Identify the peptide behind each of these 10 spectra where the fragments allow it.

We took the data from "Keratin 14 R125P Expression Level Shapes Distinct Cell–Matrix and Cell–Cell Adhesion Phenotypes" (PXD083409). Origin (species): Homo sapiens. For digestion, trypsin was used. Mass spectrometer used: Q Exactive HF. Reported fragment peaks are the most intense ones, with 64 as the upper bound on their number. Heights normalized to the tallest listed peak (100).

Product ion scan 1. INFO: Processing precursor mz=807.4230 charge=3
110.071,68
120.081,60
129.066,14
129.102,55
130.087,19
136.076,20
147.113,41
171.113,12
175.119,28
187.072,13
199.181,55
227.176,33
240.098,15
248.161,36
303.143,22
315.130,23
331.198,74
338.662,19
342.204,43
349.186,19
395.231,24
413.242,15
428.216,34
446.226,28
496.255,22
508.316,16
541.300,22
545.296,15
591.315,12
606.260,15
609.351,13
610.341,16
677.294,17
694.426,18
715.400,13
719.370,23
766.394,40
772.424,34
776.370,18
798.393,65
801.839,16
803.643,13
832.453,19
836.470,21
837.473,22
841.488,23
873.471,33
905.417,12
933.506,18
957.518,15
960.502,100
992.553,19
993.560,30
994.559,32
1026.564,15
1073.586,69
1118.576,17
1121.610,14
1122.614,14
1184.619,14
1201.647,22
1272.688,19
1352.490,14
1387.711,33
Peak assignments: 110.071 Imm-H | 120.081 Imm-F | 175.119 y1 | 591.315 y5 | 719.370 y6 | 832.453 y7 | 933.506 y8 | 957.518 b9 | 1118.576 y10
Peptide: VP(ox)TQPHAPIPTFGQTIQTTVDR
Assignment confidence: 0.10
Competing matches: VPTQP(ox)HAPIPTFGQTIQTTVDR 0.10; VPTQPHAP(ox)IPTFGQTIQTTVDR 0.10; VPTQPH(ox)APIPTFGQTIQTTVDR 0.10
Localization is not certain.

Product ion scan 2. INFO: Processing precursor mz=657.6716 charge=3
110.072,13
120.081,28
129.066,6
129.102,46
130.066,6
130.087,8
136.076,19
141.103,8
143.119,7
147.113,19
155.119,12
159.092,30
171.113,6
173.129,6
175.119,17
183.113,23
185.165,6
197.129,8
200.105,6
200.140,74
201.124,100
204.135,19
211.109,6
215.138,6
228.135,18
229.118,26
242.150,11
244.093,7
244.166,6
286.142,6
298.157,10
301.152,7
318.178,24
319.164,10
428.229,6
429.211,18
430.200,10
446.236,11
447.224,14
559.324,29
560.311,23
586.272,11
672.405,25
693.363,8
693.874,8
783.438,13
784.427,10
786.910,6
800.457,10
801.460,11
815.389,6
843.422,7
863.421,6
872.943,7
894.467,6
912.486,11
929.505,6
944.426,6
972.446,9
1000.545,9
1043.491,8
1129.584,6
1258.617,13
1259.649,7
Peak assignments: 129.102 y1-H2O | 130.087 y1-NH3 | 143.119 LG-CO internal | 147.113 y1 | 159.092 Imm-W | 171.113 LG internal | 200.140 a2 | 204.135 y2 | 211.109 b2-NH3 | 228.135 b2 | 242.150 QL internal | 301.152 y3-NH3 | 318.178 y3 | 428.229 y4-H2O | 429.211 y4-NH3 | 446.236 y4 | 559.324 y5 | 586.272 b10^2+ | 672.405 y6 | 693.874 y12^2+ | 783.438 y7-NH3 | 786.910 y13^2+ | 800.457 y7 | 912.486 y8-NH3 | 929.505 y8 | 1000.545 y9 | 1129.584 y10 | 1258.617 y11
Peptide: NLGNWKEEAQ(deam)QLLQNGK
Assignment confidence: 0.85
Competing matches: NLGNWKEEAQQ(deam)LLQNGK 0.10
Localization is not certain.
Chemical formula: C85H135N25O29 | Organism: Homo sapiens | Residues whose order the peaks leave open: N1-L2, G3-N4

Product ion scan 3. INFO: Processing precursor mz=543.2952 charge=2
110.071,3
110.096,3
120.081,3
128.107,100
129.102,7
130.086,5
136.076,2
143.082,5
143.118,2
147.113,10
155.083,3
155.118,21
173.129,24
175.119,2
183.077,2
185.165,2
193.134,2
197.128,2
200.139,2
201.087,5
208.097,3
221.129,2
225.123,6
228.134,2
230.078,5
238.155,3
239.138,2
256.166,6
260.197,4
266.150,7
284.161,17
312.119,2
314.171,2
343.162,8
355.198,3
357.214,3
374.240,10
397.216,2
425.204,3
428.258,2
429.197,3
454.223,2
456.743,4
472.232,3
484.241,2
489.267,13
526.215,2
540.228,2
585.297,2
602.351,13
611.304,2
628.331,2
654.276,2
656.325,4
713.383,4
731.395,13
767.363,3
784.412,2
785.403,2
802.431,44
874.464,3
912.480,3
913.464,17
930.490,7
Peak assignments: 128.107 a1 | 129.102 y1-H2O | 130.086 y1-NH3 | 147.113 y1 | 183.077 AE-H2O internal | 200.139 NI-CO internal | 201.087 AE internal | 228.134 NI internal | 230.078 DN internal | 256.166 a2 | 260.197 y2 | 266.150 b2-H2O | 284.161 b2 | 314.171 AEI internal | 343.162 IDN internal | 355.198 b3 | 357.214 y3-NH3 | 374.240 y3 | 429.197 AEID internal | 456.743 y8-H2O^2+ | 484.241 b4 | 489.267 y4 | 602.351 y5 | 713.383 y6-H2O | 731.395 y6 | 785.403 y7-NH3 | 802.431 y7 | 912.480 y8-H2O | 913.464 y8-NH3 | 930.490 y8
Peptide: (ac)-LQAEIDNIK
Assignment confidence: 0.85
Competing matches: none
Chemical formula: C47H80N12O17 | Organism: Homo sapiens | Residues whose order the peaks leave open: none

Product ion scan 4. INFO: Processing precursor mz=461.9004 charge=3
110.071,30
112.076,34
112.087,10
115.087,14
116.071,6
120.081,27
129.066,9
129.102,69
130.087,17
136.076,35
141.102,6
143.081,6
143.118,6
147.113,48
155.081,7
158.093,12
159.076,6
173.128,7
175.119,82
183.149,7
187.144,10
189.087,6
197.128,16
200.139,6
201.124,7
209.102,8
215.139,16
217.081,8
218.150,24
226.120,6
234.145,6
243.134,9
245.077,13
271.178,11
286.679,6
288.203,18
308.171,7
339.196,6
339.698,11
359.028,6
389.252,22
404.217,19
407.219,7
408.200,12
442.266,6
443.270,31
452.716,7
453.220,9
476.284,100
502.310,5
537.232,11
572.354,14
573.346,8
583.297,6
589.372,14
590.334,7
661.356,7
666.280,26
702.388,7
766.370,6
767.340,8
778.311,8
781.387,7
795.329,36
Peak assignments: 110.071 Imm-H | 112.087 Imm-R-NH3 | 129.102 a1 | 136.076 b2^2+ | 158.093 y1-NH3 | 173.128 IS-CO internal | 175.119 y1 | 187.144 TL-CO internal | 189.087 ST internal | 197.128 TL-H2O internal | 201.124 IS internal | 215.139 TL internal | 243.134 EI internal | 271.178 y2-NH3 | 286.679 y5-NH3^2+ | 288.203 y2 | 389.252 y3 | 408.200 b3 | 476.284 y4 | 589.372 y5 | 666.280 b5 | 778.311 b6-NH3 | 795.329 b6
Peptide: K(fo)NHEEEISTLR
Assignment confidence: 0.50
Competing matches: none

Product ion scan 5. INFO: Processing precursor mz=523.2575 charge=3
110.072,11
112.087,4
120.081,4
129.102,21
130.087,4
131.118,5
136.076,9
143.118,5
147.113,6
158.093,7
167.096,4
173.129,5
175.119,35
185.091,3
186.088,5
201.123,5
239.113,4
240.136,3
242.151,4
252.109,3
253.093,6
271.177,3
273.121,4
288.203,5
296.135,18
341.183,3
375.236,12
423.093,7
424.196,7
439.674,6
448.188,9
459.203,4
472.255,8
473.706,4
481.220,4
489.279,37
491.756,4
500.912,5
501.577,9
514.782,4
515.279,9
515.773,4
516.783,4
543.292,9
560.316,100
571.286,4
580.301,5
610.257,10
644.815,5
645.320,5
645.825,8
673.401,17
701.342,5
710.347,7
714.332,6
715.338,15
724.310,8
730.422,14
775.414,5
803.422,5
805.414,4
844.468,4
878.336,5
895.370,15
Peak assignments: 110.072 Imm-H | 112.087 Imm-R-NH3 | 158.093 y1-NH3 | 173.129 SI-CO internal | 175.119 y1 | 186.088 QG internal | 201.123 SI internal | 242.151 GLA internal | 271.177 y2-NH3 | 273.121 ANS internal | 288.203 y2 | 296.135 b2 | 375.236 y3 | 424.196 b3 | 439.674 b8-NH3^2+ | 448.188 b8^2+ | 472.255 y4-NH3 | 481.220 b4 | 489.279 y4 | 543.292 y5-NH3 | 560.316 y5 | 610.257 b5 | 673.401 y6 | 724.310 b6 | 730.422 y7 | 844.468 y8 | 878.336 b8-NH3 | 895.370 b8
Peptide: (cam)-THQGENNGLANSIR
Assignment confidence: 0.40
Competing matches: TH(cam)QGENNGLANSIR 0.35
Localization is not certain.

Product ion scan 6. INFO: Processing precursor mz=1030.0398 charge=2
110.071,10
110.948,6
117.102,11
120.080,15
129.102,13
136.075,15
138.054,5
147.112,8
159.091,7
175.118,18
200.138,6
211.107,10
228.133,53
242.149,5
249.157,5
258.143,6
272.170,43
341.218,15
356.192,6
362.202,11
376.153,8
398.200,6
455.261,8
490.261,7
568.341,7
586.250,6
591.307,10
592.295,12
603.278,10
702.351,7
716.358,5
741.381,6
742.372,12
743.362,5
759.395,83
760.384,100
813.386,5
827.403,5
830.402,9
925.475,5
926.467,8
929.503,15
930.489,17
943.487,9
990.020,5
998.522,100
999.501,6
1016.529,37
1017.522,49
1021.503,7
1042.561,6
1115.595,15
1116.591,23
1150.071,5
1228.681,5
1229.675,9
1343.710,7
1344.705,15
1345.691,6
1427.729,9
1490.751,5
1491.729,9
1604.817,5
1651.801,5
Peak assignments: 129.102 y1-H2O | 147.112 y1 | 200.138 a2 | 211.107 b2-NH3 | 228.133 b2 | 242.149 QL internal | 258.143 y2-NH3 | 341.218 b3 | 356.192 QLN internal | 362.202 y3 | 376.153 LM(ox)D internal | 455.261 b4 | 568.341 b5 | 592.295 y5 | 742.372 y7-H2O | 743.362 y7-NH3 | 760.384 y7 | 813.386 b7-NH3 | 830.402 b7 | 925.475 b8-H2O | 926.467 b8-NH3 | 930.489 y9 | 943.487 b8 | 999.501 y10-H2O | 1017.522 y10 | 1042.561 b9 | 1116.591 y11 | 1229.675 y12 | 1344.705 y13 | 1427.729 y14-CH4SO | 1491.729 y14 | 1604.817 y15
Peptide: VQLNLM(ox)DLVSGIPATQ(deam)SQK
Assignment confidence: 0.30
Competing matches: none

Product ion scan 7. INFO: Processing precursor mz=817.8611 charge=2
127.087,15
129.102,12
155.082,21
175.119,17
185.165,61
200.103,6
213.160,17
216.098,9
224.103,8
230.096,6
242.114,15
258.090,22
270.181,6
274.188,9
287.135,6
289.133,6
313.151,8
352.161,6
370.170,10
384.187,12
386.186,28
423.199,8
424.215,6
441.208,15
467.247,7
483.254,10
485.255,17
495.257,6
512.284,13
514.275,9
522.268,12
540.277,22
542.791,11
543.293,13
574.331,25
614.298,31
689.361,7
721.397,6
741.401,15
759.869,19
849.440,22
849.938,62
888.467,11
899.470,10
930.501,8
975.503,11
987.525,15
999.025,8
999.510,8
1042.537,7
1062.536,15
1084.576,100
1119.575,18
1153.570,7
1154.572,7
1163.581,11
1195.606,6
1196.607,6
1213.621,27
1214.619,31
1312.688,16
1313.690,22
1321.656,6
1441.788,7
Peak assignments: 175.119 y1 | 216.098 b2 | 274.188 y2 | 514.275 y6-H3PO4 | 741.401 y9-H3PO4 | 888.467 y10-H3PO4 | 975.503 y11-H3PO4 | 1062.536 y12-H3PO4 | 1163.581 y13-H3PO4 | 1321.656 y15-H3PO4
Peptide: QSSATSSFGGLGGGS(ph)VR
Assignment confidence: 0.85
Competing matches: none
Chemical formula: C63H104N21O28P | Organism: Homo sapiens | Residues whose order the peaks leave open: Q1-S2, S3-S15

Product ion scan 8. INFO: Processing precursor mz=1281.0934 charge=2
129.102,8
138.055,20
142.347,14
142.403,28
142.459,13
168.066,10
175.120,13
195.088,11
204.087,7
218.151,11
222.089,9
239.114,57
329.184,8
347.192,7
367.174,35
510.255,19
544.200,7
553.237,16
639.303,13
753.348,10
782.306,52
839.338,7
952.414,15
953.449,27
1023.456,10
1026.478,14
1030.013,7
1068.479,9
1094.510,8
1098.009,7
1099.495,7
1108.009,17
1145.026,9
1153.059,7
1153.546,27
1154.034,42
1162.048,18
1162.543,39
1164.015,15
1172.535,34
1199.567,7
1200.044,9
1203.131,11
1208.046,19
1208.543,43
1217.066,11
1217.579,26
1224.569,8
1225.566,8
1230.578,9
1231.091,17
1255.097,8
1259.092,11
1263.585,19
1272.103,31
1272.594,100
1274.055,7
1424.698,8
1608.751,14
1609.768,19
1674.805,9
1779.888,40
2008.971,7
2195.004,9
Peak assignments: 129.102 y1-H2O | 218.151 y2 | 239.114 b2 | 329.184 y3-H2O | 347.192 y3 | 367.174 b3 | 510.255 y4 | 553.237 b5 | 639.303 y5 | 753.348 y6 | 782.306 b7 | 839.338 b8 | 952.414 b9 | 953.449 y8 | 1023.456 b10 | 1026.478 b19^2+ | 1068.479 y9 | 1098.009 y20^2+ | 1099.495 b20-NH3^2+ | 1108.009 b20^2+ | 1153.059 y21-H2O^2+ | 1153.546 y21-NH3^2+ | 1162.048 y21^2+ | 1162.543 y21^2+ M+1 | 1164.015 b21-NH3^2+ | 1172.535 b21^2+ | 1208.046 b22^2+ | 1208.543 b22^2+ M+1 | 1224.569 y10 | 1225.566 y10 M+1 | 1230.578 y22^2+ | 1272.103 prec-H2O^2+ | 1272.594 prec-NH3^2+ | 1424.698 y12 | 1608.751 b15 | 1609.768 y14 | 1779.888 y16 | 2008.971 y18 | 2195.004 y20
Peptide: THQGENN(deam)GLANSIRDSLNEYEAK
Assignment confidence: 0.99
Competing matches: none
Chemical formula: C105H165N33O42 | Organism: Homo sapiens | Residues whose order the peaks leave open: G4-E5, N6-N7, S12-I13, S16-L17

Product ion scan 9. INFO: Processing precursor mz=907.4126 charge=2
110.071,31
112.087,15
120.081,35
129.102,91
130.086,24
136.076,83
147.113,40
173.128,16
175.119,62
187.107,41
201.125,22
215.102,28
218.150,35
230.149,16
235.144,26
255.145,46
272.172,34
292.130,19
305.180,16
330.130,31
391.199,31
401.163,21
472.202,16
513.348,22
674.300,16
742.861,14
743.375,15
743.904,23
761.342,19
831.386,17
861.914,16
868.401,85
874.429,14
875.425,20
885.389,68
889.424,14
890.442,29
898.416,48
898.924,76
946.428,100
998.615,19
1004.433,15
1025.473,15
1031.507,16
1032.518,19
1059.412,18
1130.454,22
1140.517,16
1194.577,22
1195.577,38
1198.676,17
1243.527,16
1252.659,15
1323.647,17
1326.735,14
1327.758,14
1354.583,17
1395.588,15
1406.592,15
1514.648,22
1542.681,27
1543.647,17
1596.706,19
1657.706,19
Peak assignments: no ion series assigned
Peptide: no reliable match

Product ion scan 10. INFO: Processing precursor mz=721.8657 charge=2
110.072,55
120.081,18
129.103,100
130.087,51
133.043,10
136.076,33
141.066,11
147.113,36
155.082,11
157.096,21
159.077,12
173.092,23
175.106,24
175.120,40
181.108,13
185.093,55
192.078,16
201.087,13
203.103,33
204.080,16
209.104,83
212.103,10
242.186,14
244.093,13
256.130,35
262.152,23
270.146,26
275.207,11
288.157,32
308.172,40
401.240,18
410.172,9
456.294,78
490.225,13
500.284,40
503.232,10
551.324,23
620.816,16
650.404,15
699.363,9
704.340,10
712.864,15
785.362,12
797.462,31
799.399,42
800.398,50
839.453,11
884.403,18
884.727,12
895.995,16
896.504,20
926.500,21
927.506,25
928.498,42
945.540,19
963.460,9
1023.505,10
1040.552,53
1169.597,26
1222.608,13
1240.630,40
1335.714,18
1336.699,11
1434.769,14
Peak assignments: 120.081 Imm-F | 129.103 y1-H2O | 130.087 y1-NH3 | 147.113 y1 | 175.106 a2 | 185.093 b2-H2O | 203.103 b2 | 256.130 b3-H2O | 275.207 y2 | 410.172 FVM(diox) internal | 551.324 y4 | 620.816 y10^2+ | 712.864 prec-H2O^2+ | 797.462 y6 | 926.500 y7 | 927.506 y7 M+1 | 1023.505 y8-NH3 | 1040.552 y8 | 1169.597 y9 | 1222.608 y10-H2O | 1240.630 y10
Peptide: TTAENEFVM(diox)LKK
Assignment confidence: 0.90
Competing matches: none
Chemical formula: C62H103N15O22S | Organism: Homo sapiens | Residues whose order the peaks leave open: F7-V8, M9-L10